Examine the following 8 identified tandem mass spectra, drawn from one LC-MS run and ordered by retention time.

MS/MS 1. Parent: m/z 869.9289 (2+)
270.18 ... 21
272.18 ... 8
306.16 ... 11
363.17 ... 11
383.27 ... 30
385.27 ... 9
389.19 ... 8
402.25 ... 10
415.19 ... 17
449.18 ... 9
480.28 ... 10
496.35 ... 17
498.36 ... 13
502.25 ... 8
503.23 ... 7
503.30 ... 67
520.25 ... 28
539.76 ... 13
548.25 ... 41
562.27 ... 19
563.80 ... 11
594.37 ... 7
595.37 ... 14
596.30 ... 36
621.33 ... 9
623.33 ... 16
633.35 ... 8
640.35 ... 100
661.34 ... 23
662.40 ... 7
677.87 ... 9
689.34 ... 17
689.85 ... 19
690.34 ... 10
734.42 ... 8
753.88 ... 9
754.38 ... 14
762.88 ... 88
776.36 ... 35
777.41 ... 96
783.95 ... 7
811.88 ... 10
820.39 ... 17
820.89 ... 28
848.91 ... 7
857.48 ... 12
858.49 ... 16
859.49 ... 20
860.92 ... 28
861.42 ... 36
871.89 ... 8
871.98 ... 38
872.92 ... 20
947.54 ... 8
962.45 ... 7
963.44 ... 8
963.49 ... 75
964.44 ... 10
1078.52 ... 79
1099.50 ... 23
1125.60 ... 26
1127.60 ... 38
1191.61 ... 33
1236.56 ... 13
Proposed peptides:
  VDFWLDWHHTNLR (99%)
Matched intensity: 68% | Neutral mass: 1737.843 Da
Labelled peaks: 402.25: y(3), 449.18: internal DFW, 503.30: y(4), 520.25: a(4), 539.76: y(8)^2, 548.25: b(4), 562.27: internal DFWL, 596.30: y(9)^2, 623.33: y(5)-NH3, 640.35: y(5), 661.34: b(5), 689.34: y(10)^2, 689.85: y(10)^2+i, 753.88: y(11)-H2O^2, 754.38: y(11)-H2O^2+i, 762.88: y(11)^2, 776.36: b(6), 777.41: y(6), 811.88: y(12)-NH3^2, 820.39: y(12)^2, 820.89: y(12)^2+i, 860.92: parent-H2O^2, 861.42: parent-H2O^2+i, 962.45: b(7), 963.49: y(7), 1078.52: y(8), 1099.50: b(8), 1191.61: y(9), 1236.56: b(9)

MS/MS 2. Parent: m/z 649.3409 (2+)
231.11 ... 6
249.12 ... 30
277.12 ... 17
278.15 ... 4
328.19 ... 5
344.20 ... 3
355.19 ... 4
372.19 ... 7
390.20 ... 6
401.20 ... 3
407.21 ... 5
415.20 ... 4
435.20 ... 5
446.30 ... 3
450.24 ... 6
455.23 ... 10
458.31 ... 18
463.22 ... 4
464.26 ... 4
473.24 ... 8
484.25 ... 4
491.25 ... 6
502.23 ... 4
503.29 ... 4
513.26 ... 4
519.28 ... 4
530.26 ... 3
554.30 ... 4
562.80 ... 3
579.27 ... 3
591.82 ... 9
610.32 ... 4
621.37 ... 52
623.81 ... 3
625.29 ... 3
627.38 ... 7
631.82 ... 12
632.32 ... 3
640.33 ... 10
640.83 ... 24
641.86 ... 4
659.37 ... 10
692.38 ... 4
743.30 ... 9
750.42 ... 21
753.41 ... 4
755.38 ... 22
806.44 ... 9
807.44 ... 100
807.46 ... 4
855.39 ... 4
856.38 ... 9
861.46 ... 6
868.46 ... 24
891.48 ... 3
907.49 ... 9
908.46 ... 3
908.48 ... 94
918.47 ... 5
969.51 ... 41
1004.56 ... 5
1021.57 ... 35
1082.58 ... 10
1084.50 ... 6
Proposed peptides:
  EFLTGEYGLLR (99%)
Matched intensity: 56% | Neutral mass: 1296.667 Da
Labelled peaks: 249.12: a(2), 277.12: b(2), 372.19: b(3)-H2O, 390.20: b(3), 458.31: y(4), 463.22: internal EYGL, 473.24: b(4)-H2O, 491.25: b(4), 530.26: b(5)-H2O, 621.37: y(5), 640.83: parent-NH3^2, 750.42: y(6), 807.44: y(7), 908.48: y(8), 1021.57: y(9)

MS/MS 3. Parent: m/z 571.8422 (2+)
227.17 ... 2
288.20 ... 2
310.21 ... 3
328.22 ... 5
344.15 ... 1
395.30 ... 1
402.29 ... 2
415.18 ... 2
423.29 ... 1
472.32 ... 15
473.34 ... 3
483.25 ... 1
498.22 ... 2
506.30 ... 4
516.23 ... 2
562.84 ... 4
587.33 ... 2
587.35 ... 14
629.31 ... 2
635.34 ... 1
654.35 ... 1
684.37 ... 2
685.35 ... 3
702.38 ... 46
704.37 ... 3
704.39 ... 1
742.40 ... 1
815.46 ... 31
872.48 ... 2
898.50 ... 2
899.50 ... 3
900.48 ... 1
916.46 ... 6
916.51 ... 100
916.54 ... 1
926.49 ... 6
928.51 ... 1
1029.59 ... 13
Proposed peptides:
  IITLDDALLR (99%)
Matched intensity: 86% | Neutral mass: 1141.670 Da
Labelled peaks: 227.17: b(2), 288.20: y(2), 310.21: b(3)-H2O, 328.22: b(3), 344.15: internal LDD, 415.18: internal LDDA, 423.29: b(4)-H2O, 472.32: y(4), 506.30: y(9)-H2O^2, 562.84: parent-H2O^2, 587.35: y(5), 684.37: y(6)-H2O, 685.35: y(6)-NH3, 702.38: y(6), 742.40: b(7), 815.46: y(7), 898.50: y(8)-H2O, 916.51: y(8), 1029.59: y(9)

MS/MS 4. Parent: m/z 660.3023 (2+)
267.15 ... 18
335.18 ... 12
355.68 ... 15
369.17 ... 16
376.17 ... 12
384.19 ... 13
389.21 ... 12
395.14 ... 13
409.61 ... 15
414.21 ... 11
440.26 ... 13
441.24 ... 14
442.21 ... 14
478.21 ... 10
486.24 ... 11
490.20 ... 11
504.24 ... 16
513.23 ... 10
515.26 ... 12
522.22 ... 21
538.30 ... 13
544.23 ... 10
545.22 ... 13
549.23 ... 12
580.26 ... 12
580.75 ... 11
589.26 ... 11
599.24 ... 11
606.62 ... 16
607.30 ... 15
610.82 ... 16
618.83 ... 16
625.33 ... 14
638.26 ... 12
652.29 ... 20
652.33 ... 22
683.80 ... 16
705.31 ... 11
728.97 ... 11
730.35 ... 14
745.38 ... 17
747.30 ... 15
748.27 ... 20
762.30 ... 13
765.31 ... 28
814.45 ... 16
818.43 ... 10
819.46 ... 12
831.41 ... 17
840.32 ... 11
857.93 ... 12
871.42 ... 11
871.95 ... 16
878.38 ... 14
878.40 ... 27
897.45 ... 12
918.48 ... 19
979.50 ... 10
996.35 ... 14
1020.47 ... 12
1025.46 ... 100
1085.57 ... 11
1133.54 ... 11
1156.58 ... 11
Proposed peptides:
  FFFIQDMDEK (90%)
Matched intensity: 27% | Neutral mass: 1318.590 Da
Labelled peaks: 267.15: a(2), 442.21: b(3), 504.24: internal FIQD, 513.23: y(8)^2, 522.22: y(4), 747.30: y(6)-H2O, 748.27: y(6)-NH3, 765.31: y(6), 878.40: y(7), 1025.46: y(8)

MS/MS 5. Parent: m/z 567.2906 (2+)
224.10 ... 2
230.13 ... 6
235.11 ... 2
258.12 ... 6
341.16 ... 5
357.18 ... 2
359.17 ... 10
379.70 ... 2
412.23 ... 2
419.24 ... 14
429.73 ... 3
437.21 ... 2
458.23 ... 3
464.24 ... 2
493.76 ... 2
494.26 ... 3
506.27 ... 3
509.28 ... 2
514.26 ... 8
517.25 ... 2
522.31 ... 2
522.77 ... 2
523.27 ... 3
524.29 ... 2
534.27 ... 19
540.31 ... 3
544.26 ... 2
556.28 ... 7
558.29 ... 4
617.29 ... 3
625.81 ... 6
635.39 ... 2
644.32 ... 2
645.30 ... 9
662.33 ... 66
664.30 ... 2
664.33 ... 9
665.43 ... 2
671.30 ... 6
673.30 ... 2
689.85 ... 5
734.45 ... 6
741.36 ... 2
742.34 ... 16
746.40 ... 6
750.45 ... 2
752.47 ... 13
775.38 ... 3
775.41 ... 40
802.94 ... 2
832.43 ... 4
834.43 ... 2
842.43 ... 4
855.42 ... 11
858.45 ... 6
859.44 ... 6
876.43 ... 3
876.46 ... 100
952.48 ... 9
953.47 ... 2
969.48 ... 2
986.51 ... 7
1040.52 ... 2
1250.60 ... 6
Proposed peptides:
  AWTIQDMLR (99%)
Matched intensity: 63% | Neutral mass: 1132.567 Da
Labelled peaks: 230.13: a(2), 258.12: b(2), 341.16: b(3)-H2O, 357.18: internal IQD, 359.17: b(3), 379.70: y(6)-NH3^2, 419.24: y(3), 429.73: y(7)-H2O^2, 458.23: internal TIQD, 517.25: y(4)-NH3, 522.77: y(8)-H2O^2, 523.27: y(8)-NH3^2, 534.27: y(4), 558.29: parent-H2O^2, 644.32: y(5)-H2O, 645.30: y(5)-NH3, 662.33: y(5), 775.41: y(6), 858.45: y(7)-H2O, 859.44: y(7)-NH3, 876.46: y(7)

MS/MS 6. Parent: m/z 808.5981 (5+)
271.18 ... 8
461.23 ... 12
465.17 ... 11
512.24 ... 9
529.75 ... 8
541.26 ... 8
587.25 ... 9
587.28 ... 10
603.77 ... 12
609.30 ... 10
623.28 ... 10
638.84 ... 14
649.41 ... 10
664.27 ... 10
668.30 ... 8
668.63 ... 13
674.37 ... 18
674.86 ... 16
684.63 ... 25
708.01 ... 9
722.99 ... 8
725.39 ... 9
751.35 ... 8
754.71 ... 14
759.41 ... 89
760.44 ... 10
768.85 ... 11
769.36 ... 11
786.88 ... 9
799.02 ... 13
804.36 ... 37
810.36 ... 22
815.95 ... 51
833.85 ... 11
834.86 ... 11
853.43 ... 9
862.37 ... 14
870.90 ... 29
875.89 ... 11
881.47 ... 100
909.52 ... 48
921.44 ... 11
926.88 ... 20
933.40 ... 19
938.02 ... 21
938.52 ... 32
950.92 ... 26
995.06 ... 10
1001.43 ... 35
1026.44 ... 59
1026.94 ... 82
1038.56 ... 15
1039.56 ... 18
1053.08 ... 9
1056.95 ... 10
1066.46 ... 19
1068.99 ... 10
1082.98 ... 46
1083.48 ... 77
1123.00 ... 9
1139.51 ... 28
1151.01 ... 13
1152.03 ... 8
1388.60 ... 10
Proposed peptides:
  AQPDHDPNTHHVLC[+57.0215]GADADLIMLGLATHEPYFTIIR (90%)
Matched intensity: 58% | Neutral mass: 4037.954 Da
Labelled peaks: 271.18: y(2)-NH3, 465.17: internal PDHD, 638.84: y(10)^2, 649.41: y(5), 664.27: b(6), 684.63: b(19)^3, 725.39: y(19)^3, 759.41: y(13)^2, 815.95: y(14)^2, 875.89: b(16)^2, 881.47: y(15)^2, 909.52: y(7), 933.40: b(17)^2, 938.02: y(16)^2, 938.52: y(16)^2+i, 1026.44: b(19)^2, 1026.94: b(19)^2+i, 1038.56: y(8), 1039.56: y(8)+i, 1082.98: b(20)^2, 1083.48: b(20)^2+i, 1139.51: b(21)^2

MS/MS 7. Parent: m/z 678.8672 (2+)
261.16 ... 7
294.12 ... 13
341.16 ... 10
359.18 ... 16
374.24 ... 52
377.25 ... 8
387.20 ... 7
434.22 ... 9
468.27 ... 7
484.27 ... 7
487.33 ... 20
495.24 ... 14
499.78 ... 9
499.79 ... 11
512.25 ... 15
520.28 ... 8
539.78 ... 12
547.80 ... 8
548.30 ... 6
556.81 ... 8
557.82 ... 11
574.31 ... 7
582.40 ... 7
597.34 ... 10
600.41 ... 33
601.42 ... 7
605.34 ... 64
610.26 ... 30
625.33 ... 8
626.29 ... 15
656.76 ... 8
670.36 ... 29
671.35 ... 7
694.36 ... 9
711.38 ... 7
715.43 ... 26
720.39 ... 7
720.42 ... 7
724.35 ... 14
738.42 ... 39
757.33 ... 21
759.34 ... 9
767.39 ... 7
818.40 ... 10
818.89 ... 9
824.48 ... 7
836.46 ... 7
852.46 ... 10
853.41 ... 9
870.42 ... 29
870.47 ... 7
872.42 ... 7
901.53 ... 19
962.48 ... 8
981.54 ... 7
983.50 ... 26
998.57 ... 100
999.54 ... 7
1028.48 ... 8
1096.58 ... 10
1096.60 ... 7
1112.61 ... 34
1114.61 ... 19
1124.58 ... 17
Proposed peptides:
  FPNPWDIILNK (99%)
Matched intensity: 65% | Neutral mass: 1355.720 Da
Labelled peaks: 341.16: b(3)-H2O, 359.18: b(3), 374.24: y(3), 487.33: y(4), 495.24: internal PNPW, 499.79: y(8)^2, 512.25: internal PWDI, 547.80: y(9)-H2O^2, 548.30: y(9)-NH3^2, 556.81: y(9)^2, 600.41: y(5), 605.34: y(10)^2, 610.26: internal PNPWD, 625.33: internal PWDII, 670.36: parent-NH3^2, 715.43: y(6), 738.42: internal PWDIIL, 757.33: b(6), 870.42: b(7), 901.53: y(7), 981.54: y(8)-NH3, 983.50: b(8), 998.57: y(8), 1096.58: b(9), 1112.61: y(9)

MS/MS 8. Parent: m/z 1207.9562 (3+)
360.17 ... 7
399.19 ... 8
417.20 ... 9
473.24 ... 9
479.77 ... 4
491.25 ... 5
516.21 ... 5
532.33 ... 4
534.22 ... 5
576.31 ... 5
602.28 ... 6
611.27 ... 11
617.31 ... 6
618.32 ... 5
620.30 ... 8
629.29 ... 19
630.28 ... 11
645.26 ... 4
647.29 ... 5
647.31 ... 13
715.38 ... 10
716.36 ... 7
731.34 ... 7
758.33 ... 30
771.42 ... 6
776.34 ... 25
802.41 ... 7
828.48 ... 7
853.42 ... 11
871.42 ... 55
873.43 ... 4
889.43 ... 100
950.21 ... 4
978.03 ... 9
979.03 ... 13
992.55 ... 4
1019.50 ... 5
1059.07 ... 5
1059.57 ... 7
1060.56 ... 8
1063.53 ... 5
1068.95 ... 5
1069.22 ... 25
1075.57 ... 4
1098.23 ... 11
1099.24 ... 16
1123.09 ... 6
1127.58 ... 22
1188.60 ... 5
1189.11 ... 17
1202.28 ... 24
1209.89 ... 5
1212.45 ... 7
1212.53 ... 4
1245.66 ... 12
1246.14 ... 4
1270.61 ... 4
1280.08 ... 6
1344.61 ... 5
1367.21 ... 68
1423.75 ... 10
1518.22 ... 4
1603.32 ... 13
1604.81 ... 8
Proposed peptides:
  EISSPDFLPFLMQYPDSILIIEDAENIIKDR (90%)
Matched intensity: 56% | Neutral mass: 3620.847 Da
Labelled peaks: 399.19: b(4)-H2O, 417.20: b(4), 473.24: internal PDFL, 479.77: y(8)^2, 611.27: b(6)-H2O, 629.29: b(6), 758.33: b(7)-H2O, 771.42: y(13)^2, 776.34: b(7), 871.42: b(8)-H2O, 889.43: b(8), 1059.07: y(18)^2, 1059.57: y(18)^2+i, 1098.23: y(28)^3, 1123.09: y(19)^2, 1188.60: y(20)^2, 1202.28: parent-NH3^3, 1367.21: y(23)^2, 1423.75: y(24)^2, 1603.32: y(27)^2

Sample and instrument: Sample: Adineta vaga. Conditions of this sample: material: whole animal soluble protein extract. Protein digestion was performed with trypsin. Data were collected on timsTOF Pro.